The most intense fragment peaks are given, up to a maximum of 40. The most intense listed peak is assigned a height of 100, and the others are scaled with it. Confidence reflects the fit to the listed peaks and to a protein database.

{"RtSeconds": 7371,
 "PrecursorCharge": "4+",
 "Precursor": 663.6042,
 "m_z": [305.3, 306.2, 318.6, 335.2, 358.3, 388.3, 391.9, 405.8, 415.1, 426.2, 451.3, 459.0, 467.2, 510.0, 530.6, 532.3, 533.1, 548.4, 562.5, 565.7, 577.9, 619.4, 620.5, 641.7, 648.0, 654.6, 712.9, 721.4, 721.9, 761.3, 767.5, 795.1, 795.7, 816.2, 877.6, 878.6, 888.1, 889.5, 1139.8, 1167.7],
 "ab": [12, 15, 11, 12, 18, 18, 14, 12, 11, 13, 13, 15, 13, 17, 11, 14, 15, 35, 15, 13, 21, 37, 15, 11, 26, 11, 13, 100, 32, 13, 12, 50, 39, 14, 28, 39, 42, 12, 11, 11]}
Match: K(tmtpro)DAEEWFFTK(tmtpro)TEELNR [probable]
Molecular formula: C108[13C]14H185N25[15N]4O36
Calculated monoisotopic mass: 2650.3888 Da
Backbone bonds with an ion: 7 of 15
Source protein: Keratin, type I cytoskeletal 14 (KRT14, P02533)
Position in protein: 300-315
Neutral mass: 2650.388 Da
Identified fragments: y10³⁺ at 530.6, b6²⁺ at 532.3, b2 at 548.4, b3 at 619.4, b3 M+1 at 620.5, y8²⁺ at 648.0, y9²⁺ at 721.4, y6 at 761.3, y10²⁺ at 795.1, b5 at 877.6, y11²⁺ at 888.1

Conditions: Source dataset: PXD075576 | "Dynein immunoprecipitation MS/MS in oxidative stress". Sample from Homo sapiens. Protein cleavage by trypsin. Instrument and fragmentation method: Orbitrap Eclipse, HCD. Fragment tolerance: 0.5 m/z.